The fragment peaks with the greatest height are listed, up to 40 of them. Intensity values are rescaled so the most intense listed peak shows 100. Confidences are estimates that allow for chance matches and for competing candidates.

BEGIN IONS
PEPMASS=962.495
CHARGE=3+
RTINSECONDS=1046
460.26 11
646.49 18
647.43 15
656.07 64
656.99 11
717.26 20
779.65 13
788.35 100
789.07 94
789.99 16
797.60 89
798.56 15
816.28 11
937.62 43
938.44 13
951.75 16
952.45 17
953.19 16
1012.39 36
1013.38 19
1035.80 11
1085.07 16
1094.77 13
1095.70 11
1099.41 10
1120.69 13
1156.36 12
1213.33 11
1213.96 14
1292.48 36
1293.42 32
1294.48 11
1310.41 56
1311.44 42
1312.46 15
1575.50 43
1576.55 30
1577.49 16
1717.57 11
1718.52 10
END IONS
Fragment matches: 460.26 -> y4, 656.07 -> y13^2, 717.26 -> y7, 779.65 -> b14-H2O^2 or b14-NH3^2, 788.35 -> b14^2, 797.60 -> y16^2, 816.28 -> y8, 937.62 -> b17^2, 1012.39 -> y10, 1013.38 -> y10 iso1, 1035.80 -> b19^2, 1085.07 -> b20^2, 1094.77 -> y21^2, 1099.41 -> y11, 1120.69 -> b21^2, 1156.36 -> b22^2, 1213.96 -> b23^2, 1292.48 -> b11, 1293.42 -> b11 iso1, 1310.41 -> y13, 1311.44 -> y13 iso1, 1575.50 -> b14, 1576.55 -> b14 iso1
Candidates:
- IKDQLVHLTEDPADPNSPVVAADEGVR, 0.90
Molecular formula: C124H201N35O44
Backbone bonds with an ion: 10 of 26
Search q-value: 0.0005
Order taken from the database: I1-V6, H7-D11, P12-D14, P15-N16, P18-V19, E24-R27

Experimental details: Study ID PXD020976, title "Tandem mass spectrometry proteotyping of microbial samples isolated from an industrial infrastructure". The proteins were cleaved with trypsin. Measurements were performed with LTQ Orbitrap as the instrument. Fragment masses are of low resolution, good to about 0.5 m/z.